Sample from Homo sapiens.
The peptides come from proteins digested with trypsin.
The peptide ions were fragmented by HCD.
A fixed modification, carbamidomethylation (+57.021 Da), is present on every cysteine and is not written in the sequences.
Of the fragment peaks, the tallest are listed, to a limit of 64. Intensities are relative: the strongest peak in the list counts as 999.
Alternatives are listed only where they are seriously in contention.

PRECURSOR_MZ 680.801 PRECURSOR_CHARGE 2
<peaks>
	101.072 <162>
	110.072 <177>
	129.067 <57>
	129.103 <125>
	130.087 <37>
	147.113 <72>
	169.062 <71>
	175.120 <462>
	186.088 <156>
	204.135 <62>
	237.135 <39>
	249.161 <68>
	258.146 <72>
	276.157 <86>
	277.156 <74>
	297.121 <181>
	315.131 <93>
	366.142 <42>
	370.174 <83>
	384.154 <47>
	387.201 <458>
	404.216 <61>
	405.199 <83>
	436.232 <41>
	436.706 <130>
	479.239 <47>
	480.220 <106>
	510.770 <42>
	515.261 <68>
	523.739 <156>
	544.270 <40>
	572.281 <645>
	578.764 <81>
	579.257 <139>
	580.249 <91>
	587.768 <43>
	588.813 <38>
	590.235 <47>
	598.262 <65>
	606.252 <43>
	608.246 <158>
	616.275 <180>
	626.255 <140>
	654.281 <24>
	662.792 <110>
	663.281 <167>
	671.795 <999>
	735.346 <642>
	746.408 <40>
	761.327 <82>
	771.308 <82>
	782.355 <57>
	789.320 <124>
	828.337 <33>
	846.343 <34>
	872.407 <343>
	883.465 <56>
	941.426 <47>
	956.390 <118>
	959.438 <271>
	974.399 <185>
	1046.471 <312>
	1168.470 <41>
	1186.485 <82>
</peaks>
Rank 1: Q(deam)GQSSHYGQPDR
Certainty: almost certain
Modified residues: deamidation on Q1
Chemical formula: C55H81N19O22
Intensity explained: 81%
Bond coverage: 10 of 11
Protein match: Repetin (RPTN, Q6XPR3)
Measured neutral mass: 1359.587 Da
Residues whose order the peaks leave open: P10-D11
Matched peaks: imm Q = 101.072, imm H = 110.072, b2-H2O = 169.062, y1 = 175.120, internal GQ = 186.088, b3-H2O = 297.121, b3 = 315.131, y3-NH3 = 370.174, b4-H2O = 384.154, y3 = 387.201, y7 2+ = 436.706, y8 2+ = 480.220, y4 = 515.261, y9 2+ = 523.739, y5 = 572.281, y10-H2O 2+ = 578.764, y10-NH3 2+ = 579.257, y10 2+ = 587.768, a6 = 598.262, b6-H2O = 608.246, y11 2+ = 616.275, b6 = 626.255, precursor-H2O 2+ = 671.795, y6 = 735.346, a7 = 761.327, b7-H2O = 771.308, b7 = 789.320, b8-H2O = 828.337, b8 = 846.343, y7 = 872.407, y8-H2O = 941.426, b9-H2O = 956.390, y8 = 959.438, b9 = 974.399, y9 = 1046.471, b11-H2O = 1168.470, b11 = 1186.485